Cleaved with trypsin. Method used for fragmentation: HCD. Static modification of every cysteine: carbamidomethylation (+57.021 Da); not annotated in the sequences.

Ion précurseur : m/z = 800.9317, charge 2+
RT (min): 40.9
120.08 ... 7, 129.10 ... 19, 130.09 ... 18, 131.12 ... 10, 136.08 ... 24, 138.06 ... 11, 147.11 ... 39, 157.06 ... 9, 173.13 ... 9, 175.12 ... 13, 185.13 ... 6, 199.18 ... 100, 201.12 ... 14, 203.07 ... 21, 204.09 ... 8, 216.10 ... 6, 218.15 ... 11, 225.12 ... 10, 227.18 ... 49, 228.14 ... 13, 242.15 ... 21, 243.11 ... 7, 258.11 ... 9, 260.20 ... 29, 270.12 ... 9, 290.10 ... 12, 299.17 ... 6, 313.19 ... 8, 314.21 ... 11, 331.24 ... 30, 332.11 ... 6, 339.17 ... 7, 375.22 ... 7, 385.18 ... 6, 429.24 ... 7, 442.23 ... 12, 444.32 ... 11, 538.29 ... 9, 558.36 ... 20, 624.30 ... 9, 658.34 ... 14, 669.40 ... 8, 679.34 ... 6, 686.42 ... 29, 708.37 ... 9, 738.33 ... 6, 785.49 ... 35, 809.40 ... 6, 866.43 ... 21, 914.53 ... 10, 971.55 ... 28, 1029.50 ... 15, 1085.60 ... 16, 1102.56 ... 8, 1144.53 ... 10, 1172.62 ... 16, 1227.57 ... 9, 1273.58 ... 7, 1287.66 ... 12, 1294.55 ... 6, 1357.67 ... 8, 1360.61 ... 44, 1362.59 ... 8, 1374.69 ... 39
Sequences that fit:
  LLSDSNGEVQNLAIK | 99%
Modifications: none
Molecular formula: C68H117N19O25
Matched intensity: 62%
Cleavages seen: 13 of 14
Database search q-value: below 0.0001
Precursor neutral mass: 1599.849 Da
Stretches of unproven order: none
Peak assignments:
- y1-H2O, 129.10
- y1-NH3, 130.09
- y1, 147.11
- internal-LS-CO, 173.13
- internal-LA, 185.13
- a2, 199.18
- internal-LS, 201.12
- internal-SD, 203.07
- b2, 227.18
- internal-VQ, 228.14
- internal-QN, 243.11
- y2, 260.20
- internal-SDS, 290.10
- internal-NLA, 299.17
- b3, 314.21
- y3, 331.24
- b4, 429.24
- y4, 444.32
- y5, 558.36
- y6-NH3, 669.40
- y13-NH3²⁺, 679.34
- y6, 686.42
- y7, 785.49
- y8, 914.53
- y9, 971.55
- y10, 1085.60
- y11, 1172.62
- y12, 1287.66
- y13-NH3, 1357.67
- y13, 1374.69